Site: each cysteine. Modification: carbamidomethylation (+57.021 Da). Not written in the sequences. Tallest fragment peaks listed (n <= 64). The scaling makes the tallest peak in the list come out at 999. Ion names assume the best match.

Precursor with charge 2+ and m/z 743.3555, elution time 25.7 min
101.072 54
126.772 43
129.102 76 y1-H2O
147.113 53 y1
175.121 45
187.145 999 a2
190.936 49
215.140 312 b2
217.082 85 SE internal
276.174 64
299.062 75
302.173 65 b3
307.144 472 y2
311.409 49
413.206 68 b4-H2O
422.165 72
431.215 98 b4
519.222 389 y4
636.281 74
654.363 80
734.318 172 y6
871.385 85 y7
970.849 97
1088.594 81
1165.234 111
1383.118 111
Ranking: {"TISEIAHTNPDCK": "confident"}
Mods: only the fixed ones | Chemical formula: C61H100N18O23S | Error: +2.4 ppm | Share of listed intensity explained: 74% | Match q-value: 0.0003 | Protein: L-methionine gamma-lyase (megL, S5ZP67) | Measured neutral mass: 1484.696 Da

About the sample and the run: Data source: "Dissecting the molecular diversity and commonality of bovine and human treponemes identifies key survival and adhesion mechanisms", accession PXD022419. Recorded for this sample: organism: Treponema pedis; material: cell pellet. Protein digestion was performed with trypsin. For these measurements the instrument was Q Exactive.